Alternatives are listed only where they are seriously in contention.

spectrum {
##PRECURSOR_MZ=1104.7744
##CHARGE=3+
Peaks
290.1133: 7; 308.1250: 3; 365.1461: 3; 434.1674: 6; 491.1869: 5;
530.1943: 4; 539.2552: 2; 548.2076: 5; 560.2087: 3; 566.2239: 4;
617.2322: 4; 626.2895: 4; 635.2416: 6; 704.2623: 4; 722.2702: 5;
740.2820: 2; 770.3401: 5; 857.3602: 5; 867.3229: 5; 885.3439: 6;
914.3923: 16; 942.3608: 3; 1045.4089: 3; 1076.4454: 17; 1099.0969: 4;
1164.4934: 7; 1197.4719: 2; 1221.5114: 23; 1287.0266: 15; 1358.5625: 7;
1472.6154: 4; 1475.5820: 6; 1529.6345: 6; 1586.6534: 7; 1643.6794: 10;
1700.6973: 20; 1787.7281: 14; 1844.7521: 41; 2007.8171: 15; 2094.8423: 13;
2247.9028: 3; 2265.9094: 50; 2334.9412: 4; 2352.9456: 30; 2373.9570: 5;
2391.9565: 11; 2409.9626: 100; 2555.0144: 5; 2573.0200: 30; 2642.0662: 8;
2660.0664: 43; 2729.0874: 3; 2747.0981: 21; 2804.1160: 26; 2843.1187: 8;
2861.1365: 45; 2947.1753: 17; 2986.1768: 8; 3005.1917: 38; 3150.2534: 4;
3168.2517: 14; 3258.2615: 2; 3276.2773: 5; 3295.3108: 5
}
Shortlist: {"GSYGSGGSSYGSGGGSYGSGGGGGGHGSYGSGSSSGGYR": "99%"}
Chemical formula: C133H186N44O57; Bond coverage: 27 of 38; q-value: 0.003; Measured neutral mass: 3311.301 Da; Residues the ladder does not order: G1-S2, S5-G6, S28-Y29, G30-S31, G32-S33, S35-R39
Peak annotations:
- b3-18, 290.1133
- b3, 308.1250
- b4, 365.1461
- b5-18, 434.1674
- b6-18, 491.1869
- y5, 539.2552
- b7-18, 548.2076
- b7, 566.2239
- y6, 626.2895
- b8-18, 635.2416
- b9-18, 722.2702
- b9, 740.2820
- y8, 770.3401
- b10-18, 885.3439
- y10, 914.3923
- b11-18, 942.3608
- y25^2, 1076.4454
- precursor-17^3, 1099.0969
- y12, 1164.4934
- y13, 1221.5114
- y30^2, 1287.0266
- y14, 1358.5625
- y16, 1472.6154
- y17, 1529.6345
- y18, 1586.6534
- y19, 1643.6794
- y20, 1700.6973
- y21, 1787.7281
- y22, 1844.7521
- y23, 2007.8171
- y24, 2094.8423
- y27-18, 2247.9028
- y27, 2265.9094
- y28-18, 2334.9412
- y28, 2352.9456
- y29-18, 2391.9565
- y29, 2409.9626
- y30-18, 2555.0144
- y30, 2573.0200
- y31-18, 2642.0662
- y31, 2660.0664
- y32-18, 2729.0874
- y32, 2747.0981
- y33, 2804.1160
- y36, 3005.1917
- y37-18, 3150.2534
- y37, 3168.2517

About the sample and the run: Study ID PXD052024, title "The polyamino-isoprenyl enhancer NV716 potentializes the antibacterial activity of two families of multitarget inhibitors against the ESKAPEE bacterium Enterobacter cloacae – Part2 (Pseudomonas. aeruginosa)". The sample was taken from Pseudomonas aeruginosa BWHPSA046. Experimental condition: strain: PAO1; material: total cell lysate; extract: streptavidin enrichment of desthiobiotin-clicked proteins. The protein sample was treated with trypsin for digestion. Spectrometer: Q Exactive Plus. These are deconvoluted peaks, so an ion of higher charge, the precursor included, can appear at its 1+ m/z.